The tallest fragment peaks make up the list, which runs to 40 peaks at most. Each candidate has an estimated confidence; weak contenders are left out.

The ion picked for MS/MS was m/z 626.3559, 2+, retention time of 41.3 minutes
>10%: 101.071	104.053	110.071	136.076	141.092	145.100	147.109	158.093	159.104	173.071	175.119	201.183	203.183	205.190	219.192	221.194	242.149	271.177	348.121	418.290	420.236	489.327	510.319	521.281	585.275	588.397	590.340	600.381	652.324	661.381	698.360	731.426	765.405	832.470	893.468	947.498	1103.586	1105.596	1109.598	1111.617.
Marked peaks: 175.12 = y1 +R; 600.38 = y5; 731.43 = y6 +M; 832.47 = y7 +T; 420.24 = b1 +(itraq8)-D; 521.28 = b2 +T; 652.32 = b3 +M; 765.41 = b4 +L; 893.47 = b5 +Q; 158.09 = y1-NH3; 271.18 = y2-NH3; 242.15 = int(LQ); 101.07 = imm. Q; 104.05 = imm. M
Candidate: (itraq8)-DTMLQALR, near certain
Chemical formula: C46[13C]7H94N15[15N]O16S | Matched intensity: 43% | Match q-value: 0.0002 | Precursor neutral mass: 1250.697 Da | Stretches of unproven order: A6-L7

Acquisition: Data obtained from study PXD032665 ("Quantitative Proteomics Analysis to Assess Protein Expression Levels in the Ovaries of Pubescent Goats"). In terms of species, the sample is from Capra hircus. Cleaved with trypsin. The instrument used was Q Exactive HF.